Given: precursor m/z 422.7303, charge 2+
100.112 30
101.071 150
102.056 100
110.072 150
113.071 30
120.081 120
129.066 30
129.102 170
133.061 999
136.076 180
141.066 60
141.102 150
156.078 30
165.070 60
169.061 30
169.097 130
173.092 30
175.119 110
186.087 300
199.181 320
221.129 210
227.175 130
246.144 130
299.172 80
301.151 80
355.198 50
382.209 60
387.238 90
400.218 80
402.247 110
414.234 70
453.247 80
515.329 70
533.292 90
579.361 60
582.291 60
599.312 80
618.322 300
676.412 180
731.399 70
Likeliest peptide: ANLTAQIN (confidence 99%)
Molecular formula: C35H61N11O13; Monoisotopic mass: 843.4450 Da; Precursor mass error: +1.2 ppm; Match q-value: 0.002; Observed mass: 843.446 Da; Cleavage: one end was not made by the enzyme; Order not fixed by the main ion series: A1-N2, A5-Q6
Annotation:
m/z 133.061: y1
m/z 246.144: y2
m/z 186.087: b2
m/z 299.172: b3
m/z 400.218: b4
m/z 599.312: b6
m/z 169.061: b2-NH3
m/z 382.209: b4-H2O
m/z 453.247: b5-H2O
m/z 582.291: b6-NH3
m/z 301.151: int. TAQ
m/z 414.234: int. LTAQ
m/z 101.071: immonium Q

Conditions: Digestion was done with trypsin. Run on Q Exactive.